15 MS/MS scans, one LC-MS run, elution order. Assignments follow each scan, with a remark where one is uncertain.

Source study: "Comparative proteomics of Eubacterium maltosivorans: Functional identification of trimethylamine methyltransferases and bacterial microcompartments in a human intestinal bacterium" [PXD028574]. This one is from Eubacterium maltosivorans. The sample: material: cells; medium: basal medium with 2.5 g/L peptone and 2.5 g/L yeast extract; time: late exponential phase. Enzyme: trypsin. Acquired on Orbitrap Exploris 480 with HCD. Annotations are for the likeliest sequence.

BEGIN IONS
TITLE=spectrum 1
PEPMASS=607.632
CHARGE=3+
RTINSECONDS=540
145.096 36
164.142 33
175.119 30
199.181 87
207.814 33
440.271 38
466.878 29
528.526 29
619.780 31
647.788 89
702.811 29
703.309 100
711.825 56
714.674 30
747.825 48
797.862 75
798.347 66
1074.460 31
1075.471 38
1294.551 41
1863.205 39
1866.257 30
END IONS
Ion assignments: y1 +R (175.119), y3 +KH (440.271), y9 (1074.460), y11 +GY (1294.551), y11 2+ (647.788), y12 2+ +Q (711.825), y14 2+ +TA (797.862), y12-H2O 2+ (702.811), y12-NH3 2+ (703.309), a2 (199.181), y9 isotope (1075.471)
Sequences that fit:
#1 LLTAQGYSDSSEEKHR (very likely, 90%)
Backbone bonds with an ion: 6 of 15
Protein: Glycosyl hydrolase (CPZ25_017900, A0A4P9CDS0)
Species: Eubacterium maltosivorans
Precursor neutral mass: 1819.874 Da

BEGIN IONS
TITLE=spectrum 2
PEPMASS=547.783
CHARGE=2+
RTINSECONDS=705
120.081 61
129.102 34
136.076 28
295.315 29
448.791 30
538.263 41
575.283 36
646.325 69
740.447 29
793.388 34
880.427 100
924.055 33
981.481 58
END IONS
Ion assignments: y5 (575.283), y6 +A (646.325), y7 +F (793.388), y8 +S (880.427), y9 +T (981.481), imm(F) (120.081)
Sequences that fit:
#1 LTSFANATNR (near certain, 99%)
Backbone bonds with an ion: 5 of 9
Protein: Chromosome segregation protein SMC (CPZ25_018105, A0A4P9CD47)
Species: Eubacterium maltosivorans
Precursor neutral mass: 1093.551 Da

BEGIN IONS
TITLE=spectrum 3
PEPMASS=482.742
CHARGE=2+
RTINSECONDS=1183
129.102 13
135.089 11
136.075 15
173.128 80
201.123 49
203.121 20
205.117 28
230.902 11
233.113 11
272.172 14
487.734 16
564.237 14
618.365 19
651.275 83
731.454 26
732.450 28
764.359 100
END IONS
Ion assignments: y4 (564.237), y5 +S (651.275), y6 +L (764.359), b2 +SL (201.123), a2 (173.128)
Sequences that fit:
#1 SLLSEEMR (very likely, 90%)
Backbone bonds with an ion: 3 of 7
Protein: ATP-dependent protease ATPase subunit HslU (CPZ25_004790, A0A2A5TG64)
Species: Eubacterium maltosivorans
Precursor neutral mass: 963.469 Da

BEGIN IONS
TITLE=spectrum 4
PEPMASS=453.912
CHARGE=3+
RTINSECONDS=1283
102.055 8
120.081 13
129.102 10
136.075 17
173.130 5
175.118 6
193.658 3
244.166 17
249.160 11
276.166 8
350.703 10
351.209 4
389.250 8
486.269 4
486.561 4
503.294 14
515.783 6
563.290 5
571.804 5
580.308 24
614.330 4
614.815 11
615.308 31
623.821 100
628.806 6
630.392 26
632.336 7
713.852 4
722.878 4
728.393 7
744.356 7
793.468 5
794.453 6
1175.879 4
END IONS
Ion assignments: y1 +R (175.118), y2 +T (276.166), y3 +L (389.250), y4 +N (503.294), y5 +E (632.336), y8 2+ +REL (515.783), y9 2+ +E (580.308), y10 2+ +S (623.821), b4 (486.269), b5 +E (615.308), b6 +L (728.393), y5-H2O (614.330), y10-H2O 2+ (614.815), a2 (173.130), imm(E) (102.055)
Sequences that fit:
#1 LSERELENLTR (near certain, 99%)
Backbone bonds with an ion: 10 of 10
Protein: Glutamate dehydrogenase (CPZ25_017985, A0A4P9CEG8)
Species: Eubacterium maltosivorans
Precursor neutral mass: 1358.714 Da

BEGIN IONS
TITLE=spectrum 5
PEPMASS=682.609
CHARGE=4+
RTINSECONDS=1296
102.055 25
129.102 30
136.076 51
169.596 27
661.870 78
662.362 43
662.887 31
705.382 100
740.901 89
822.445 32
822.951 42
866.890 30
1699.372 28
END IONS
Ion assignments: y11 2+ (661.870), y12 2+ +S (705.382), y13 2+ +A (740.901), y14 2+ +Y (822.445), imm(E) (102.055), imm(Y) (136.076), y14 2+ isotope (822.951)
Sequences that fit:
#1 IDVKPVSSEEYASPTPRPHYSVLR (toss-up, 60%)
Precursor neutral mass: 2726.407 Da

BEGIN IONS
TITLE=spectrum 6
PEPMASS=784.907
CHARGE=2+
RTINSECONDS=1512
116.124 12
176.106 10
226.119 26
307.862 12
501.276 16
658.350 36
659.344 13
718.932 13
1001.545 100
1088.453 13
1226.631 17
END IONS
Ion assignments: y6 (658.350), y9 +PFV (1001.545), y9 2+ (501.276), y11 +PQ (1226.631), internal PQ (226.119)
Sequences that fit:
#1 EVNPQPFVPADISR (toss-up, 60%)
Precursor neutral mass: 1567.799 Da

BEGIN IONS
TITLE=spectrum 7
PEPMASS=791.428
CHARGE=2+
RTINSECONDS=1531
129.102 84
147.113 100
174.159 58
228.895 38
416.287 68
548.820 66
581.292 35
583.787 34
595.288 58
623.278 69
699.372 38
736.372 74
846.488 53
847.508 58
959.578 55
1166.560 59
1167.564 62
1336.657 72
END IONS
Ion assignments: y1 +K (147.113), y4 +VAV (416.287), y8 (846.488), y9 +L (959.578), y10 2+ +H (548.820), b6 (623.278), b7 +L (736.372), b11 (1166.560), b11 2+ (583.787), b13 +VA (1336.657), y1-H2O (129.102), b11 isotope (1167.564)
Sequences that fit:
#1 ADLDAHLTLTDVAVK (very likely, 90%)
Backbone bonds with an ion: 6 of 14
Protein: Dipeptide epimerase (CPZ25_008125, A0A4P9C774)
Species: Eubacterium maltosivorans
Precursor neutral mass: 1580.841 Da

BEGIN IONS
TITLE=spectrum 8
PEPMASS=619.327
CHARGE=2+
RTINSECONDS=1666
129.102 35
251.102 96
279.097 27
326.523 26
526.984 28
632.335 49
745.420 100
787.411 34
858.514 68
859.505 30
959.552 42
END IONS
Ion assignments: y6 (632.335), y7 +I (745.420), y9 +TL (959.552), b2 +DY (279.097), a2 (251.102)
Sequences that fit:
#1 DYTLIDTAGLR (very likely, 90%)
Backbone bonds with an ion: 3 of 10
Protein: GTPase Der (der, A0A4P9C473)
Species: Eubacterium maltosivorans
Precursor neutral mass: 1236.639 Da

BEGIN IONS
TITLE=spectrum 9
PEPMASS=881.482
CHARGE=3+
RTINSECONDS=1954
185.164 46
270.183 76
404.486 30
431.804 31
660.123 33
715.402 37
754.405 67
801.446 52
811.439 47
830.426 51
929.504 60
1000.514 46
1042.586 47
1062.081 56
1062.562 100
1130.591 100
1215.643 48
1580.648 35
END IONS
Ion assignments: y7 (715.402), y8 +D (830.426), y9 +V (929.504), y10 +L (1042.586), y21 2+ (1062.081), y22 2+ +H (1130.591), y24 2+ +GI (1215.643), b3 +IVG (270.183), a2 (185.164)
Sequences that fit:
#1 IVGIHGSPRPQGNSTVLVDAVLEGAR (very likely, 90%)
Backbone bonds with an ion: 8 of 25
Protein: Flavodoxin family protein (CPZ25_007540, A0A4P9C923)
Species: Eubacterium maltosivorans
Precursor neutral mass: 2641.424 Da

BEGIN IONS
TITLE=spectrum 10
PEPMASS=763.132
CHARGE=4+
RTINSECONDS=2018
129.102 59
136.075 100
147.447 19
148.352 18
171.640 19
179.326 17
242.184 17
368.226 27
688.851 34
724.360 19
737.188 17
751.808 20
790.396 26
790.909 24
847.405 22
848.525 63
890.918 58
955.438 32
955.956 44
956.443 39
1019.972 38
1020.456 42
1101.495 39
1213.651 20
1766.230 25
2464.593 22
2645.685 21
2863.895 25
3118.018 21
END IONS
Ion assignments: y10 (1213.651), y11 2+ +Y (688.851), y12 2+ +A (724.360), y14 2+ +DM (847.405), y15 2+ +S (890.918), y16 2+ +E (955.438), y17 2+ +E (1019.972), y18 2+ +Y (1101.495), b7 2+ (368.226), b8 +L (848.525), y1-H2O (129.102), y2-H2O (242.184), imm(Y) (136.075)
Sequences that fit:
#1 LDLKPAPLYEESDMAYFKTHYYGGIK (very likely, 90%)
Backbone bonds with an ion: 9 of 25
Protein: M18 family aminopeptidase (CPZ25_005430, A0A4P9C837)
Species: Eubacterium maltosivorans
Precursor neutral mass: 3048.499 Da

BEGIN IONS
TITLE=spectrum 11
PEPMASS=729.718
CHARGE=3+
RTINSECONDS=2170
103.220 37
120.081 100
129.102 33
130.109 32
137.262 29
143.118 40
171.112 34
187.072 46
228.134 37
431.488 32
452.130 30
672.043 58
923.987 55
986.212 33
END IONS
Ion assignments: y17 2+ (923.987), b2 +GL (171.112), b3 +G (228.134), y1-H2O (129.102), a2 (143.118), internal GE (187.072), imm(F) (120.081)
Sequences that fit:
#1 GLGIGGQGTGEPWFVVEKDLK (toss-up, 60%)
Precursor neutral mass: 2186.132 Da

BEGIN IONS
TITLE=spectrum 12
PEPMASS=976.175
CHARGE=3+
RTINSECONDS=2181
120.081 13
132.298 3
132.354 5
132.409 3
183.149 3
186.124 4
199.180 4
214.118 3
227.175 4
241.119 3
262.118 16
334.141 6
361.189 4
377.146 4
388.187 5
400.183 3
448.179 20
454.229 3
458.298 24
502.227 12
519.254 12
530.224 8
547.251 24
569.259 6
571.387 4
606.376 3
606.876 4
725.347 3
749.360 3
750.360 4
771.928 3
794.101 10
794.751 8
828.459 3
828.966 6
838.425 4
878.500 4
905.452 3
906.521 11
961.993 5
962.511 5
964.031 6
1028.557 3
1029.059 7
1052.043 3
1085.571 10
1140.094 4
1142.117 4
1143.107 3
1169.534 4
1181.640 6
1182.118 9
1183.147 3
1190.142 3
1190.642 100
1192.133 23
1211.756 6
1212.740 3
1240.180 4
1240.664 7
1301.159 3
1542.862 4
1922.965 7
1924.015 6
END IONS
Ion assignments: y4 (458.298), y5 +L (571.387), y11 (1211.756), y11 2+ (606.376), y14 +TDD (1542.862), y14 2+ (771.928), y15 2+ +I (828.459), y17 2+ +GV (906.521), y18 2+ +D (964.031), y19 2+ +E (1028.557), y20 2+ +N (1085.571), y21 2+ +L (1142.117), y22 2+ +P (1190.642), y23 2+ +V (1240.180), b3 +ADF (334.141), b4 +N (448.179), b5 +V (547.251), y22-H2O 2+ (1181.640), y22-NH3 2+ (1182.118), b5-NH3 (530.224), a5 (519.254), internal NV-CO (186.124), internal NV (214.118), internal FN (262.118), internal FNV (361.189), internal DFN (377.146), internal PLNE (454.229), internal PLNED (569.259), imm(F) (120.081), y11 2+ isotope (606.876), y15 2+ isotope (828.966), y19 2+ isotope (1029.059)
Sequences that fit:
#1 ADFNVPLNEDGVITDDTRIQAALPTIK (near certain, 99%)
Backbone bonds with an ion: 13 of 26
Protein: Phosphoglycerate kinase (pgk, A0A4V1GMC8)
Species: Eubacterium maltosivorans
Precursor neutral mass: 2925.503 Da

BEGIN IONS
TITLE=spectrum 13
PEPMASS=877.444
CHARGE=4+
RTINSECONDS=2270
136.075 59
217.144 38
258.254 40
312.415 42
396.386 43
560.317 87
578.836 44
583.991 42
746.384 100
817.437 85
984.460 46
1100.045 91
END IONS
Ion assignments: y5 (560.317), y6 +W (746.384), y7 +A (817.437), b19 2+ (1100.045), imm(Y) (136.075)
Sequences that fit:
#1 LVEIMEQEQKEKLDDVVGDYSQIAWGSQIR (toss-up, 60%)
Precursor neutral mass: 3505.747 Da

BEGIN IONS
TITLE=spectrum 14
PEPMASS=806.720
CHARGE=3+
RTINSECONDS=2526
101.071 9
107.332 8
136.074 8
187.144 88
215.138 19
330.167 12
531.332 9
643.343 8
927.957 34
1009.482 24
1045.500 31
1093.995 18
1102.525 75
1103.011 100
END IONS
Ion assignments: y4 (531.332), y15 2+ (927.957), y16 2+ +Y (1009.482), y18 2+ +DA (1102.525), b2 +TL (215.138), b3 +D (330.167), y18-NH3 2+ (1093.995), a2 (187.144), imm(Y) (136.074)
Sequences that fit:
#1 TLDAYNEAFEYVENLDISRR (very likely, 90%)
Backbone bonds with an ion: 5 of 19
Protein: Peptidase M16 (CPZ25_006510, A0A4P9C6H6)
Species: Eubacterium maltosivorans
Precursor neutral mass: 2417.138 Da

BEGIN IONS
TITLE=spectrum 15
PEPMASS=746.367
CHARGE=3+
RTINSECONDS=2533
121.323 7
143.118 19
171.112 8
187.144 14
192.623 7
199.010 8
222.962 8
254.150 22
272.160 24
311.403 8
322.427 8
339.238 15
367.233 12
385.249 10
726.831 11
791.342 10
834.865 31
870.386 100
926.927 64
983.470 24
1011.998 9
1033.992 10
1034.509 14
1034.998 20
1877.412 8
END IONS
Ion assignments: y11 2+ (726.831), y13 2+ +SE (834.865), y14 2+ +A (870.386), y15 2+ +I (926.927), y16 2+ +L (983.470), y17 2+ +T (1033.992), b2 +GL (171.112), b3 +T (272.160), b3-H2O (254.150), b4-H2O (367.233), a2 (143.118)
Sequences that fit:
#1 GLTLIASEFEEAMQEQRER (very likely, 90%)
Backbone bonds with an ion: 6 of 18
Protein: Alanine--tRNA ligase (alaS, A0A4P9C9H6)
Species: Eubacterium maltosivorans
Precursor neutral mass: 2236.079 Da